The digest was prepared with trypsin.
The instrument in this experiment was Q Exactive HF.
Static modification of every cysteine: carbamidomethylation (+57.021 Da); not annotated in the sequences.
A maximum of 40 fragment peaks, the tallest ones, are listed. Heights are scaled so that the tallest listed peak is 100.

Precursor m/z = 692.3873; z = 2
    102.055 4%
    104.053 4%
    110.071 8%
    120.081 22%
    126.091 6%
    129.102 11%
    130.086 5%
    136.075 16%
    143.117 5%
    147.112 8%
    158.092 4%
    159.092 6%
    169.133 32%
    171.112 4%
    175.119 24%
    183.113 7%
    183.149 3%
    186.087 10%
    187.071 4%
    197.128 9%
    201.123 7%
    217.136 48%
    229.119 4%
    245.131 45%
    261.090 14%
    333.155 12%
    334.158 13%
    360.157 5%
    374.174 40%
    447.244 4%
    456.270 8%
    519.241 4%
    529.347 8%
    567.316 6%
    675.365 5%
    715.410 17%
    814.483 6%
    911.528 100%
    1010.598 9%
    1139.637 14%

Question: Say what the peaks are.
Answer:
ion	m/z
y1 +R	175.12
y5	529.35
y7 +GE	715.41
y8 +V	814.48
y9 +P	911.53
y9++	456.27
y10 +V	1010.60
y11 +E	1139.64
b2 +IM	245.13
b3 +E	374.17
y1-NH3	158.09
a2	217.14
internal-IG-CO	143.12
internal-VP-CO	169.13
internal-IG	171.11
internal-GE	187.07
internal-VP	197.13
internal-EV-CO	201.12
internal-EV	229.12
internal-ME	261.09
internal-MEV	360.16
internal-PVGEAL	567.32
imm E	102.06
imm M	104.05

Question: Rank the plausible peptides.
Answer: IMEVPVGEALIGR, 99%

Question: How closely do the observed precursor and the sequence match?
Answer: Error +0.6 ppm vs. calculated m/z 692.3869.

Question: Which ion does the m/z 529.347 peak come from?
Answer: You are looking at y5 at m/z 529.347, which corresponds to the last 5 residues (ALIGR), charge 1+.

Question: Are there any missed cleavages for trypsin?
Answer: Missed sites: 0.

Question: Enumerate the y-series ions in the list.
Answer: y1, y5, y7, y8, y9, y10 and y11.